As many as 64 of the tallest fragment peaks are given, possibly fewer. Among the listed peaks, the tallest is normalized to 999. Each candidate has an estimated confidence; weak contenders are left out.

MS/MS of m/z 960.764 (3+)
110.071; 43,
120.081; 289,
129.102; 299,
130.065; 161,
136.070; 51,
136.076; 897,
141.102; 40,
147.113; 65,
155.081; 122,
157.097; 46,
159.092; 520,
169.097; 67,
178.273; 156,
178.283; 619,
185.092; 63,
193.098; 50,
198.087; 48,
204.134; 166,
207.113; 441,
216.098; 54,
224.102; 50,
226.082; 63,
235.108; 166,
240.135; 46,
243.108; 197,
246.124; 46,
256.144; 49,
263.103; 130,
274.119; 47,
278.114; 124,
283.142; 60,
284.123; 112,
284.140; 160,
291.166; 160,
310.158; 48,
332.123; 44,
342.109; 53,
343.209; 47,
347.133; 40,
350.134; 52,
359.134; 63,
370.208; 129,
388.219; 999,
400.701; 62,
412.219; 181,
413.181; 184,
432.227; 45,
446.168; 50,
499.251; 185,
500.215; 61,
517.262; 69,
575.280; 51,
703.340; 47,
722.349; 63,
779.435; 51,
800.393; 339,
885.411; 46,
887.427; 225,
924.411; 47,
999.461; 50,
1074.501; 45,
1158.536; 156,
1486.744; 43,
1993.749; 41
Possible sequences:
1. SFDPGEKYFYNTSWGDVSPWEPSGK	0.99
PTMs: none
Formula: C134H178N30O42
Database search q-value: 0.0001
Source protein: Activity-dependent neuroprotector homeobox protein 2 (Adnp2, Q8CHC8)
Taxon: Mus musculus
Measured neutral mass: 2879.270 Da
Identified fragments:
  388.219 y4
  136.076 imm Y
  159.092 imm W
  207.113 a2
  800.393 y7
  129.102 y1-H2O
  120.081 imm F
  887.427 y8
  499.251 y5-H2O
  413.181 internal PWE
  412.219 internal PGEK
  235.108 b2
  204.134 y2
  284.140 internal PW
  291.166 y3
  1158.536 y11
  263.103 internal FD
  370.208 y4-H2O
  278.114 internal YN
  155.081 internal PG
  284.123 internal PGE
  517.262 y5
  147.113 y1
  722.349 internal PGEKYF
  185.092 internal SP
  359.134 internal WGD
  400.701 y7++
  500.215 internal SPWE
  216.098 internal NT
  350.134 b3
  575.280 internal PGEKY
  446.168 internal SWGD
  256.144 internal PW-CO
  198.087 internal NT-H2O
  924.411 b8
  274.119 internal SW
  703.340 y6
  246.124 internal SW-CO
  157.097 internal SP-CO
  332.123 b3-H2O

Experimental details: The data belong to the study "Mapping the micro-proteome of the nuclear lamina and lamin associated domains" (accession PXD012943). The sample originates from Mus musculus. Digest: trypsin. Which instrument and fragmentation? LTQ Orbitrap and HCD.